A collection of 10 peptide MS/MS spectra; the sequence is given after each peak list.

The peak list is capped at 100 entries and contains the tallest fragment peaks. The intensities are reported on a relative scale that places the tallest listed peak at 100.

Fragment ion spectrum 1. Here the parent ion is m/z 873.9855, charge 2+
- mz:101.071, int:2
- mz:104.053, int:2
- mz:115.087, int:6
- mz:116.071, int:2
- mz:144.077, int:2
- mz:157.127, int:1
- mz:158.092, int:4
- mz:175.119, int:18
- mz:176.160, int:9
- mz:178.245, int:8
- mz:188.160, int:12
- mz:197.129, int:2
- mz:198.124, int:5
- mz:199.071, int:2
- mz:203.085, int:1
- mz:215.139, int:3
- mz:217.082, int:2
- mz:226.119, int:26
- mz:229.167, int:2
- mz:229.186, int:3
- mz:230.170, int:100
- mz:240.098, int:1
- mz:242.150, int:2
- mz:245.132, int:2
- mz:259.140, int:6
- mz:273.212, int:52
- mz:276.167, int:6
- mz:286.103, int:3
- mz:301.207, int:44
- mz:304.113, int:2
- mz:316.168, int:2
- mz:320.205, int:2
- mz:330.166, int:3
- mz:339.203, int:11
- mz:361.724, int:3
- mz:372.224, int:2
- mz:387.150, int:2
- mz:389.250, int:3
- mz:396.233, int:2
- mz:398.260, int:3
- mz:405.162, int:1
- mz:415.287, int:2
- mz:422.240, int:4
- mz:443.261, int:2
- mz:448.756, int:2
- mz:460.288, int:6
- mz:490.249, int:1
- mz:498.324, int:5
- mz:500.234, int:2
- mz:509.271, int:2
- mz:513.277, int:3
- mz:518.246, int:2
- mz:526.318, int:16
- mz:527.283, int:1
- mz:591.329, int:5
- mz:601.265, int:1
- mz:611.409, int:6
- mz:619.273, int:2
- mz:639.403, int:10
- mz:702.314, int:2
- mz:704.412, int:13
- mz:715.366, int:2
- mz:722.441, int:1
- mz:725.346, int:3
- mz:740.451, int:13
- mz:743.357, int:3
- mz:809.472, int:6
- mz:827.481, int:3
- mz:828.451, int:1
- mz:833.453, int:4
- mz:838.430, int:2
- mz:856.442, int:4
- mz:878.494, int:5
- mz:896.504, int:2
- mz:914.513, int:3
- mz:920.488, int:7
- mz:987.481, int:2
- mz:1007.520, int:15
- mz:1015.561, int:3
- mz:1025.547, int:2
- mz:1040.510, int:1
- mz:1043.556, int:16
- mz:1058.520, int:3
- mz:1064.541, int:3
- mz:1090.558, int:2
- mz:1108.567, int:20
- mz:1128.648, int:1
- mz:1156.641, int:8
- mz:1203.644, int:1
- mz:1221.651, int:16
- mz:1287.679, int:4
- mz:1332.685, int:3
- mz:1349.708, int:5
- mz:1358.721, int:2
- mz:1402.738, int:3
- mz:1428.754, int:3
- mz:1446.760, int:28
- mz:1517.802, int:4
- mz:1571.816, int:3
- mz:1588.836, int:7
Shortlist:
1. (tmt)-APQLTSSELMAITR (confident)
Cleavages seen: 13 of 13
Neutral mass: 1745.956 Da
Ions assigned: 101.07 immonium Q | 104.05 immonium M | 158.09 y1-NH3 | 175.12 y1 | 197.13 int(LT-H2O) | 198.12 int(PQ-CO) | 199.07 int(SE-H2O) | 203.09 int(MA) | 215.14 int(LT) | 217.08 int(SE) | 226.12 int(PQ) | 230.17 intact tag | 242.15 int(QL) | 245.13 int(LM) | 259.14 y2-NH3 | 273.21 a1 | 276.17 y2 | 286.10 int(SSE-H2O) | 301.21 b1 | 304.11 int(SSE) | 316.17 int(LMA) | 330.17 int(SEL) | 339.20 int(PQL) | 372.22 y3-NH3 | 389.25 y3 | 398.26 b2 | 405.16 int(TSSE) | 443.26 y4-NH3 | 460.29 y4 | 498.32 a3 | 526.32 b3 | 527.28 int(PQLTS) | 591.33 y5 | 611.41 a4 | 639.40 b4 | 704.41 y6 | 715.37 y13-NH3 2+ | 722.44 b5-H2O | 740.45 b5 | 809.47 b6-H2O | 827.48 b6 | 833.45 y7 | 896.50 b7-H2O | 914.51 b7 | 920.49 y8 | 1007.52 y9 | 1015.56 a8 | 1025.55 b8-H2O | 1043.56 b8 | 1090.56 y10-H2O | 1108.57 y10 | 1128.65 a9 | 1156.64 b9 | 1203.64 y11-H2O | 1221.65 y11 | 1287.68 b10 | 1332.69 y12-NH3 | 1349.71 y12 | 1358.72 b11 | 1428.75 y13-H2O | 1446.76 y13

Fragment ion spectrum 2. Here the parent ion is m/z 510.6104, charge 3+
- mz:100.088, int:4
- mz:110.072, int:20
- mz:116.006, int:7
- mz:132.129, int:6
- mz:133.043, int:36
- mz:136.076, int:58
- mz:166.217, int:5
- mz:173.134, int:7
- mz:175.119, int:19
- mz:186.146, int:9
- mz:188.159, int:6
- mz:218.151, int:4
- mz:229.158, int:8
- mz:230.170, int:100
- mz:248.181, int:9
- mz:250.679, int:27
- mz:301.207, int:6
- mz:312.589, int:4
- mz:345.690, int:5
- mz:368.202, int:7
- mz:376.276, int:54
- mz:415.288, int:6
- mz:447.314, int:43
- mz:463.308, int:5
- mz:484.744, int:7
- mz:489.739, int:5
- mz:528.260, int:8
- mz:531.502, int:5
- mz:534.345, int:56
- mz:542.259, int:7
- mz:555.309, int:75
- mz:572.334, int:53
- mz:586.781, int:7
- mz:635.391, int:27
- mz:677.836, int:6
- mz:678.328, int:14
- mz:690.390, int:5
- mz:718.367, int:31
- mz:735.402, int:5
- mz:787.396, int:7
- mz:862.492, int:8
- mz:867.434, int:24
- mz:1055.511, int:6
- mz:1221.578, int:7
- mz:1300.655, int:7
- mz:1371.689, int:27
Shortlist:
1. (tmt)-ARDYC(cam)TSAK(tmt) (confident)
Cleavages seen: 8 of 8
Neutral mass: 1528.809 Da
Ions assigned: 133.04 immonium C(cam) | 136.08 immonium Y | 229.16 b2 2+ | 230.17 intact tag | 301.21 b1 | 368.20 b4 2+ | 376.28 y1 | 447.31 y2 | 489.74 b6-H2O 2+ | 528.26 y7-H2O 2+ | 534.35 y3 | 542.26 b7 2+ | 555.31 b3-NH3 | 572.33 b3 | 635.39 y4 | 718.37 b4-NH3 | 735.40 b4 | 1055.51 y7-H2O

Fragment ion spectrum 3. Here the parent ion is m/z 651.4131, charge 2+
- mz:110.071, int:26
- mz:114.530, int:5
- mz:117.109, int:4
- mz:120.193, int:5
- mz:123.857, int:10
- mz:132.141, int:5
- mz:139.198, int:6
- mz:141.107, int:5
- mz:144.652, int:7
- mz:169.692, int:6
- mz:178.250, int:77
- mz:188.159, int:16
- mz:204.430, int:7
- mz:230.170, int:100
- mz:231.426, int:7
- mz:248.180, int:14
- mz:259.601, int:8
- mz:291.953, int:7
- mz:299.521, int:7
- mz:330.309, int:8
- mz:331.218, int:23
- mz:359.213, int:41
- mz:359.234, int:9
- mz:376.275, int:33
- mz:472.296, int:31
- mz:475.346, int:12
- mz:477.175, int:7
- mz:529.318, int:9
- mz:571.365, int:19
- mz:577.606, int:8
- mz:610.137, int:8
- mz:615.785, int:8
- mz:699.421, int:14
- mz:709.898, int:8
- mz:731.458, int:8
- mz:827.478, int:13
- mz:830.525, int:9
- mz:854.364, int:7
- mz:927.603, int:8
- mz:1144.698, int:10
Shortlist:
1. (tmt)-EIVQQVK(tmt) (confident)
Cleavages seen: 6 of 6
Neutral mass: 1300.812 Da
Ions assigned: 230.17 intact tag | 331.22 a1 | 359.21 b1 | 376.28 y1 | 472.30 b2 | 475.35 y2 | 571.37 b3 | 699.42 b4 | 731.46 y4 | 827.48 b5 | 830.53 y5

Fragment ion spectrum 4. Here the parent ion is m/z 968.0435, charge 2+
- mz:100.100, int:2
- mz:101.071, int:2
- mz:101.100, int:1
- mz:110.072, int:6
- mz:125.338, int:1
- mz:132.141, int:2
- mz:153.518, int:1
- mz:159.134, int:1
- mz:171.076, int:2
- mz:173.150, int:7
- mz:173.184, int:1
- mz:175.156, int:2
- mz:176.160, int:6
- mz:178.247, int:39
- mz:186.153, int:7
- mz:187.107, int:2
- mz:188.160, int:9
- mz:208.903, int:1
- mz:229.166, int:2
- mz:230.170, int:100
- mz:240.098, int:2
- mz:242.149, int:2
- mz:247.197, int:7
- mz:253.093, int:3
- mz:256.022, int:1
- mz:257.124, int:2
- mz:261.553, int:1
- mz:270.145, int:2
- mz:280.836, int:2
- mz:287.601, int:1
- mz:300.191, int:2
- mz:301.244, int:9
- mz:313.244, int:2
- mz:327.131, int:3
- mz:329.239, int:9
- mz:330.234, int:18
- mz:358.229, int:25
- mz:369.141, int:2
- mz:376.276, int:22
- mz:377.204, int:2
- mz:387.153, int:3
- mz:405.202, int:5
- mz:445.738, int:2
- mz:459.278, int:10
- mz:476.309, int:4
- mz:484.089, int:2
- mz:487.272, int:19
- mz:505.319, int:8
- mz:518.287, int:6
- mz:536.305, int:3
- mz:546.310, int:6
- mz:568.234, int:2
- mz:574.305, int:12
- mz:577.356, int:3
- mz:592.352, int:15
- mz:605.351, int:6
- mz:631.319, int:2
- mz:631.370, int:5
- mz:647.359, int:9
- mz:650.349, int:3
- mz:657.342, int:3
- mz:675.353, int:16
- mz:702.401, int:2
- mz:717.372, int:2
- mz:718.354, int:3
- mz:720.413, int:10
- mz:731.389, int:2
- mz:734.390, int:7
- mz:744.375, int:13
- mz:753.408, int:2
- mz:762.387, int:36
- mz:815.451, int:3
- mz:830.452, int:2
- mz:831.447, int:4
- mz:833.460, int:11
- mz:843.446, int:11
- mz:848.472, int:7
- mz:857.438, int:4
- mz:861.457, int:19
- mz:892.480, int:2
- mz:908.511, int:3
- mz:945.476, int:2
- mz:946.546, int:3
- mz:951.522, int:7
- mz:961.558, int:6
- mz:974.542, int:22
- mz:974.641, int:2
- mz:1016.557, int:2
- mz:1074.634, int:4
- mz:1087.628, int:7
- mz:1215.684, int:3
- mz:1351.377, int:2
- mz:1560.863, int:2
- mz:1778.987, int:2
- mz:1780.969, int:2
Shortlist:
1. (tmt)-QESTSVLLQQSEK(tmt) (confident)
Cleavages seen: 12 of 12
Neutral mass: 1934.072 Da
Ions assigned: 101.07 immonium Q | 187.11 int(SV) | 230.17 intact tag | 242.15 int(LQ) | 257.12 int(QQ) | 300.19 int(SVL) | 330.23 a1 | 358.23 b1 | 376.28 y1 | 459.28 a2 | 487.27 b2 | 505.32 y2 | 546.31 a3 | 574.31 b3 | 592.35 y3 | 647.36 a4 | 657.34 b4-H2O | 675.35 b4 | 702.40 y4-H2O | 720.41 y4 | 734.39 a5 | 744.38 b5-H2O | 762.39 b5 | 830.45 y5-H2O | 831.45 y5-NH3 | 833.46 a6 | 843.45 b6-H2O | 848.47 y5 | 861.46 b6 | 946.55 a7 | 961.56 y6 | 974.54 b7 | 1074.63 y7 | 1087.63 b8 | 1215.68 b9

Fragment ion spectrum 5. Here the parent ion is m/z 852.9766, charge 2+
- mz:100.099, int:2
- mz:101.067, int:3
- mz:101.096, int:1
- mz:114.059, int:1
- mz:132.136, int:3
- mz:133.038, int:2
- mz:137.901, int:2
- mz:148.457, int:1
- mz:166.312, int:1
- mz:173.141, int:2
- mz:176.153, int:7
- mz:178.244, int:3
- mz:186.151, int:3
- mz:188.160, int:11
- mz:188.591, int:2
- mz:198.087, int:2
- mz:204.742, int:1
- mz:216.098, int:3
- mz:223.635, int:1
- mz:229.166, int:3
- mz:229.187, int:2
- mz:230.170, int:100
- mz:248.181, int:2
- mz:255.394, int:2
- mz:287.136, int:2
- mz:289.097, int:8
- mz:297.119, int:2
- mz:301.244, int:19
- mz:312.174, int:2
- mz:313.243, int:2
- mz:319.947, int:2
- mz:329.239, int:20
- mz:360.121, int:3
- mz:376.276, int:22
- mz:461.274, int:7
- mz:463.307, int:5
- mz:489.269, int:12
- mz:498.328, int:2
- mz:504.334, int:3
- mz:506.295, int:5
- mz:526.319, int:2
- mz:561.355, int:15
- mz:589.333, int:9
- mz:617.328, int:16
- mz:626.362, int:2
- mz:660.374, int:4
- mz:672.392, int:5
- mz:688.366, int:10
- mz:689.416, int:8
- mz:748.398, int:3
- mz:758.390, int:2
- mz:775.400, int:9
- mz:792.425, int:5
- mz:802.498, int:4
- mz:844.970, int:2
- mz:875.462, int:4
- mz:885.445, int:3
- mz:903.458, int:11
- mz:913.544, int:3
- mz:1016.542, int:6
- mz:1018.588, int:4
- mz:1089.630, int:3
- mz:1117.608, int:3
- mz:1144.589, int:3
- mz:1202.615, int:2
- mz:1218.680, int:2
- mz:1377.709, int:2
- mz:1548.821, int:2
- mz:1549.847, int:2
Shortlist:
1. (tmt)-VC(cam)QASQLQGQK(tmt) (confident)
Cleavages seen: 10 of 10
Neutral mass: 1703.939 Da
Ions assigned: 198.09 int(SQ-H2O) | 216.10 int(SQ) | 230.17 intact tag | 287.14 int(QAS) | 289.10 int(C(cam)Q) | 301.24 a1 | 329.24 b1 | 376.28 y1 | 461.27 a2 | 489.27 b2 | 504.33 y2 | 561.36 y3 | 589.33 a3 | 617.33 b3 | 660.37 a4 | 672.39 y4-NH3 | 688.37 b4 | 689.42 y4 | 775.40 b5 | 802.50 y5 | 875.46 a6 | 885.45 b6-H2O | 903.46 b6 | 1016.54 b7 | 1144.59 b8

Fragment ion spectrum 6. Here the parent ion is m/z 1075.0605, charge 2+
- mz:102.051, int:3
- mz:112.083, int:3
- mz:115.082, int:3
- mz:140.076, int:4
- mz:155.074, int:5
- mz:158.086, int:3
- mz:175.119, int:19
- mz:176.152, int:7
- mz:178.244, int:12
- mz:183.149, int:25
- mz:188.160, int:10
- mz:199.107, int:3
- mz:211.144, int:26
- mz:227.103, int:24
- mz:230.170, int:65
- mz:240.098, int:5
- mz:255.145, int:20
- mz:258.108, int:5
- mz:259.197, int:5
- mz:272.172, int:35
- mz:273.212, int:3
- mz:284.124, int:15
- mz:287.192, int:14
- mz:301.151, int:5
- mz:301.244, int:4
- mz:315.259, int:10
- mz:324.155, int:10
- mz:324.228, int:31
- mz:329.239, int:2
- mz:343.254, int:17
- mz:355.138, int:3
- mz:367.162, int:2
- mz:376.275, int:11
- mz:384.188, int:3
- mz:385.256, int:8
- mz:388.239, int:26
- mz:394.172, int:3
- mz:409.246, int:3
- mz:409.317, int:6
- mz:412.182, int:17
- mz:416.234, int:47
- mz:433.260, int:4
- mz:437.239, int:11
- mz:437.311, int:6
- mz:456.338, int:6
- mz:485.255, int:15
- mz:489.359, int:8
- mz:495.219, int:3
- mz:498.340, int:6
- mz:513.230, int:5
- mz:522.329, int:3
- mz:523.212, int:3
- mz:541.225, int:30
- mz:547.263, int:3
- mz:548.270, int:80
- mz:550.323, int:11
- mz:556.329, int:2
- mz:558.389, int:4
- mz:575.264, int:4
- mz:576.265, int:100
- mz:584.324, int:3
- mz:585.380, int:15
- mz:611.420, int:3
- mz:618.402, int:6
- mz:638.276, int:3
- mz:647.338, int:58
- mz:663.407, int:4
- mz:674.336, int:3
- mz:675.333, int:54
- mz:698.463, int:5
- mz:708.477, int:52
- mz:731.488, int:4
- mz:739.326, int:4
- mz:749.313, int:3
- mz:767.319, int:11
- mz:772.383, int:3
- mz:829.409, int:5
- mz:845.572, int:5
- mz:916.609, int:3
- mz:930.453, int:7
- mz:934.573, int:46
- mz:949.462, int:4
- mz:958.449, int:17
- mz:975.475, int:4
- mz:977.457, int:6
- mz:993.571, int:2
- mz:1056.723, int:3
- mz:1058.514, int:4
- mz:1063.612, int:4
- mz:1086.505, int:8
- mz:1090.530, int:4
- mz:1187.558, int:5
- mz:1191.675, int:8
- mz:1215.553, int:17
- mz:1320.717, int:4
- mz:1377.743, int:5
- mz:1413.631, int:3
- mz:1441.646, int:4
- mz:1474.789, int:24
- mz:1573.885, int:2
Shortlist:
1. (tmt)-GEC(cam)VPGEQEPEPILIPR (confident)
Cleavages seen: 15 of 16
Neutral mass: 2148.106 Da
Ions assigned: 175.12 y1 | 183.15 int(PI-CO) | 199.11 int(EP-CO) | 211.14 int(PI) | 227.10 int(EP) | 230.17 intact tag | 240.10 int(EQ-H2O) | 255.15 y2-NH3 | 258.11 int(EQ) | 259.20 a1 | 272.17 y2 | 284.12 int(PGE) | 287.19 b1 | 324.16 int(PEP) | 324.23 int(PIL) | 385.26 y3 | 388.24 a2 | 412.18 int(PGEQ) | 416.23 b2 | 437.24 int(PEPI) | 437.31 int(PILI) | 498.34 y4 | 541.23 int(PGEQE) | 548.27 a3 | 550.32 int(PEPIL) | 576.27 b3 | 611.42 y5 | 638.28 int(PGEQEP) | 647.34 a4 | 663.41 int(PEPILI) | 675.33 b4 | 708.48 y6 | 772.38 b5 | 829.41 b6 | 930.45 a7 | 934.57 y8 | 958.45 b7 | 1058.51 a8 | 1063.61 y9 | 1086.51 b8 | 1187.56 a9 | 1191.68 y10 | 1215.55 b9 | 1320.72 y11 | 1377.74 y12 | 1441.65 b11 | 1474.79 y13

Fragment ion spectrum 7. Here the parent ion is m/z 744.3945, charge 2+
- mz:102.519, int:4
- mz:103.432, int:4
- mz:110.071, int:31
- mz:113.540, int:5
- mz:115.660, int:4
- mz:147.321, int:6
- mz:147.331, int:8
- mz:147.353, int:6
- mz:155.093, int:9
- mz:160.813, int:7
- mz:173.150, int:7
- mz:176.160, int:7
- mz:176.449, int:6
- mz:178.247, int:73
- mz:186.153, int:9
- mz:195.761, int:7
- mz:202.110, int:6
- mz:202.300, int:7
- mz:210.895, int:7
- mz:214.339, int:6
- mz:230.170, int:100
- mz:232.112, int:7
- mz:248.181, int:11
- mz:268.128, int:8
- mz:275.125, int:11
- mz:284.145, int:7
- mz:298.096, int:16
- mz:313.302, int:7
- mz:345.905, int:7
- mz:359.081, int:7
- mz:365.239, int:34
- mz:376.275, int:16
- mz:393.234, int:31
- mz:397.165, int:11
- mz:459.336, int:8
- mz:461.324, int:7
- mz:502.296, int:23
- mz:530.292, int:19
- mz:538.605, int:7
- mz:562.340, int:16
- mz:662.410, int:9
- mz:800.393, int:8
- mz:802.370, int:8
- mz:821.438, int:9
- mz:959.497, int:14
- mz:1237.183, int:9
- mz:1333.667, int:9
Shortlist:
1. (tmt)-YHHC(cam)VGEK(tmt) (probable)
Cleavages seen: 5 of 7
Neutral mass: 1486.774 Da
Ions assigned: 110.07 immonium H | 230.17 intact tag | 365.24 a1 | 376.28 y1 | 393.23 b1 | 397.17 int(HC(cam)V) | 502.30 a2 | 530.29 b2 | 562.34 y3 | 821.44 y5

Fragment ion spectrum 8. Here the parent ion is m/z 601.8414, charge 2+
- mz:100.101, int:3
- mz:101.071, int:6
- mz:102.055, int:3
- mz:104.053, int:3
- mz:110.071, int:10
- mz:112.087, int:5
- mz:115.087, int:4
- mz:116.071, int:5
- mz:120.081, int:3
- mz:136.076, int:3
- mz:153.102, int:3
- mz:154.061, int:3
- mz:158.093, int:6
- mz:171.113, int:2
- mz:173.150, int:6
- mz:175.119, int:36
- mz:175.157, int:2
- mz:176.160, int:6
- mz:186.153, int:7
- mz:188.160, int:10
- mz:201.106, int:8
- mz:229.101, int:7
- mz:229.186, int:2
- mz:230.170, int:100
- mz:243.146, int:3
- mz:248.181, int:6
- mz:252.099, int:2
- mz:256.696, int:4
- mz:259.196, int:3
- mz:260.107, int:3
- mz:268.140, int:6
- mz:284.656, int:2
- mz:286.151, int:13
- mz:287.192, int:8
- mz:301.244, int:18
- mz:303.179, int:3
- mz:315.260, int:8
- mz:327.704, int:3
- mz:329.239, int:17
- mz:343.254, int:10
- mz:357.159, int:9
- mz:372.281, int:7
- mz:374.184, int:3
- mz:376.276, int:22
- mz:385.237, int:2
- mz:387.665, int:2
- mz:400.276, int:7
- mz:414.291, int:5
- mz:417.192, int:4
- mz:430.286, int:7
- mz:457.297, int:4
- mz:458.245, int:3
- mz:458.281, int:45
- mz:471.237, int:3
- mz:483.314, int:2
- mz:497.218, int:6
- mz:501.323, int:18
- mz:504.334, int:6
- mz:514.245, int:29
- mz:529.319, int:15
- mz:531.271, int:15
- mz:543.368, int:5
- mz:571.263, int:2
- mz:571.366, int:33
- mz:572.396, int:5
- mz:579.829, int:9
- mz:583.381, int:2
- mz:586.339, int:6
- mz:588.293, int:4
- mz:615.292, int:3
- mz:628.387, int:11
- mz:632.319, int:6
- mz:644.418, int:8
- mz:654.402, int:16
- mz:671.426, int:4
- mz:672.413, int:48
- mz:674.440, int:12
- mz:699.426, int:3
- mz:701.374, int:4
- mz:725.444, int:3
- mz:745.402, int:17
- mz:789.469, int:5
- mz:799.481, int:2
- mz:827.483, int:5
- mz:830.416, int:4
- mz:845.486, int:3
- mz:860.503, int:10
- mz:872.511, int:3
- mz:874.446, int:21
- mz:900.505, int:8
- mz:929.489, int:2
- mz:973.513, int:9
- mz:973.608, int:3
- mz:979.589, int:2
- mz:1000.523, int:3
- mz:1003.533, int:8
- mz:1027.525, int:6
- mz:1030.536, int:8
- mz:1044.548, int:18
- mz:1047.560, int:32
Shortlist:
1. (tmt)-VELTPMQR (confident)
Cleavages seen: 6 of 7
Neutral mass: 1201.668 Da
Ions assigned: 101.07 immonium Q | 102.06 immonium E | 104.05 immonium M | 112.09 immonium R-NH3 | 158.09 y1-NH3 | 175.12 y1 | 230.17 intact tag | 286.15 y2-NH3 | 301.24 a1 | 303.18 y2 | 329.24 b1 | 357.16 int(PMQ) | 417.19 y3-NH3 | 430.29 a2 | 458.28 b2 | 514.25 y4-NH3 | 531.27 y4 | 543.37 a3 | 571.37 b3 | 615.29 y5-NH3 | 632.32 y5 | 644.42 a4 | 654.40 b4-H2O | 672.41 b4 | 745.40 y6 | 872.51 a6 | 874.45 y7 | 900.51 b6

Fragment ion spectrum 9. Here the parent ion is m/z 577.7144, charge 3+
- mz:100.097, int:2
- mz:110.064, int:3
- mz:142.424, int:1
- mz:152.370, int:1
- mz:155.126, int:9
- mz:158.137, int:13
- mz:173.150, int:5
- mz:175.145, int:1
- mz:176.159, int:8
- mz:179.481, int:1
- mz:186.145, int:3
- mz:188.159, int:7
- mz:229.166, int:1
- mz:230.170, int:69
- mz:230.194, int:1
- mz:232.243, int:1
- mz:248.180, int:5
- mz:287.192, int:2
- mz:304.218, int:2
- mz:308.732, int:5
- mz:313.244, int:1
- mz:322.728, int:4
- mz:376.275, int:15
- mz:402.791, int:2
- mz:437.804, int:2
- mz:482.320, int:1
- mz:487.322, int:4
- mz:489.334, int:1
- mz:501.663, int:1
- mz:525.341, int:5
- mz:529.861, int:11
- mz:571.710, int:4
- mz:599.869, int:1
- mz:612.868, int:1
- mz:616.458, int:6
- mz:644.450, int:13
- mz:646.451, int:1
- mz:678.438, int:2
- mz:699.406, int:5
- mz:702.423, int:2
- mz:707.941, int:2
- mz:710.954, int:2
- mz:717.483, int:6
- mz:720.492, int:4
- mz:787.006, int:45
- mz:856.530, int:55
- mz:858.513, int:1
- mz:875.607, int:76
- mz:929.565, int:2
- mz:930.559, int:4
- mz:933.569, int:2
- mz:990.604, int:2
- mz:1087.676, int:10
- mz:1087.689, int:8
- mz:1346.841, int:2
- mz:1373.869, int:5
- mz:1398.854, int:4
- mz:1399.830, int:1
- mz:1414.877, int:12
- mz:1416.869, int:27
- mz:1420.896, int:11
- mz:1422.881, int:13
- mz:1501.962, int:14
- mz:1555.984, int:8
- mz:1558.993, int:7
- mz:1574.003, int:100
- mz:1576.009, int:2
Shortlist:
1. (tmt)-GK(tmt)PDAAK(tmt)K(tmt) (probable)
Cleavages seen: 5 of 7
Neutral mass: 1730.121 Da
Ions assigned: 230.17 intact tag | 287.19 b1 | 322.73 b2 2+ | 376.28 y1 | 402.79 y3 2+ | 482.32 y7 3+ | 571.71 prec-H2O 3+ | 616.46 a2 | 644.45 b2 | 678.44 b7 2+ | 856.53 b4 | 875.61 y4 | 1087.69 y6

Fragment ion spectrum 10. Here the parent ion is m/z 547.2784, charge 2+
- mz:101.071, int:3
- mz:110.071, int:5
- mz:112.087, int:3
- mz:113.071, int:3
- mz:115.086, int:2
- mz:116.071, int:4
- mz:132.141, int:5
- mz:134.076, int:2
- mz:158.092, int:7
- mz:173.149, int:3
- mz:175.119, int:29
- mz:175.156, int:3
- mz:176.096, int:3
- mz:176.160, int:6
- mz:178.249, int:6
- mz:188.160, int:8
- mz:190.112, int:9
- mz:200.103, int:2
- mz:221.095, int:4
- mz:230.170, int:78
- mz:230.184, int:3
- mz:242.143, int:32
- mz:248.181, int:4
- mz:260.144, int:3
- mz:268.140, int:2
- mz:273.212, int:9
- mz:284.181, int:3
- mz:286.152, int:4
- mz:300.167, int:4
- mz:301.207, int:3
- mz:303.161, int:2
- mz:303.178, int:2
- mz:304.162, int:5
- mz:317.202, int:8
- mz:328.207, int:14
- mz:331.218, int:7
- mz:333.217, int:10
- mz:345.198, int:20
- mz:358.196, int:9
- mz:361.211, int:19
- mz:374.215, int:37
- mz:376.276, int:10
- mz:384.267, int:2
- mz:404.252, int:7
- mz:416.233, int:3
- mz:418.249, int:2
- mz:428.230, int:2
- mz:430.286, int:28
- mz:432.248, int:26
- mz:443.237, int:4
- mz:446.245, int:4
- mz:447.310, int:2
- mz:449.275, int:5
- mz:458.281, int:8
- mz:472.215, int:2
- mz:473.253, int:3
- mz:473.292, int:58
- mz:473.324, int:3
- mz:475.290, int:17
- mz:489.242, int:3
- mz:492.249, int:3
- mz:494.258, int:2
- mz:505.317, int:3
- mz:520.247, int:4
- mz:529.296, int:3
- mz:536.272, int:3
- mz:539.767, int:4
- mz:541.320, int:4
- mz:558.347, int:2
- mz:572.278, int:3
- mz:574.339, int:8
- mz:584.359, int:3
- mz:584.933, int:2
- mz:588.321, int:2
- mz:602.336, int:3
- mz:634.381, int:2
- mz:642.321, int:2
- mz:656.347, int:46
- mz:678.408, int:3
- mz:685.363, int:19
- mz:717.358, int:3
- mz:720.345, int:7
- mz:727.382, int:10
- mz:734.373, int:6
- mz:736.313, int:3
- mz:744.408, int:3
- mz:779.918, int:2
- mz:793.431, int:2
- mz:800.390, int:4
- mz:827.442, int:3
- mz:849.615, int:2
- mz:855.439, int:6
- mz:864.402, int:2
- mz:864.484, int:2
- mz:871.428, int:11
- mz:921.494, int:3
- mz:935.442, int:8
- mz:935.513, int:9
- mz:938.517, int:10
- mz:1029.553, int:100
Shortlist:
1. (tmt)-DIM(ox)DAQR (confident)
Cleavages seen: 6 of 6
Neutral mass: 1092.542 Da
Ions assigned: 101.07 immonium Q | 112.09 immonium R-NH3 | 158.09 y1-NH3 | 175.12 y1 | 230.17 intact tag | 286.15 y2-NH3 | 303.18 y2 | 317.20 a1 | 345.20 b1 | 374.22 y3 | 430.29 a2 | 458.28 b2 | 472.22 y4-NH3 | 489.24 y4 | 541.32 b3-CH4SO | 572.28 y5-CH4SO | 656.35 b4-CH4SO | 685.36 y6-CH4SO | 720.35 b4 | 727.38 b5-CH4SO | 855.44 b6-CH4SO

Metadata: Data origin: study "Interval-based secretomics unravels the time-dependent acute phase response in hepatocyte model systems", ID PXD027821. organism=Homo sapiens. Proteolysis was carried out with trypsin. MS/MS acquired on Q Exactive.